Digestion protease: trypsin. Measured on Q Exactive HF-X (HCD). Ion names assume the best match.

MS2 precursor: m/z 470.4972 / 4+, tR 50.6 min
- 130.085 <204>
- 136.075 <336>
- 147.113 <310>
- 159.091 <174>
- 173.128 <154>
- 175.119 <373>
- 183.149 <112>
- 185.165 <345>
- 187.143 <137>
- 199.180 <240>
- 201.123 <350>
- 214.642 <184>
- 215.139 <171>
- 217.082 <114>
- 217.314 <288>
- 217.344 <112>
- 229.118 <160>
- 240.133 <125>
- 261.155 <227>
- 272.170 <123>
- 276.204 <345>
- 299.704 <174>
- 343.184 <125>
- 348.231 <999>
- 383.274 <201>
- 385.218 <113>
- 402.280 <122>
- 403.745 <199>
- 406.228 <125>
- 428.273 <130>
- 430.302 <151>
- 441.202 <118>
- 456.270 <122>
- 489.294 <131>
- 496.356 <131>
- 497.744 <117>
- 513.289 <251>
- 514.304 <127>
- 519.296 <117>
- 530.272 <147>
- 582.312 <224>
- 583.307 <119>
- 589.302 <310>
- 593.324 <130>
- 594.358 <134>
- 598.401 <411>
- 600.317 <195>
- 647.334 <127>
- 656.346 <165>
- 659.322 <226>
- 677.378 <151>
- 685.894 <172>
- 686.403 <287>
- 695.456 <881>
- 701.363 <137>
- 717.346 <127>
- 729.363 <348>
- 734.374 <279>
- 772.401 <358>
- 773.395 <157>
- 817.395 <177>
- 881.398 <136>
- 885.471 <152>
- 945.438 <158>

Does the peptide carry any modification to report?
Yes, list oxidation on M9.

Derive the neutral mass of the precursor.
Evaluating 4 × (m/z − 1.00728) gives 1877.960 Da.

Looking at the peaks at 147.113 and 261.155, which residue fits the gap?
The match is asparagine (N): gap 114.042, residue mass 114.043.

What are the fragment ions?
y(1) +K = 147.113, y(2) +N = 261.155, y(5) +EKE = 647.334, y(6) +S = 734.374, y(7) +M[Oxidation] = 881.398, y(7)++ = 441.202, y(8)++ +I = 497.744, y(14)+++ = 589.302, b(3) +LIR = 383.274, b(4) +L = 496.356, b(7) +MEE = 885.471, y(1)-NH3 = 130.085, y(6)-NH3 = 717.346, y(7)-CH4SO = 817.395, a(2) = 199.180

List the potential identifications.
LIRLMEEIM[Oxidation]SEKENK, probability 99%

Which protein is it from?
Probable ATP-dependent RNA helicase DDX5 (Ddx5, Q61656), residues 329 to 343.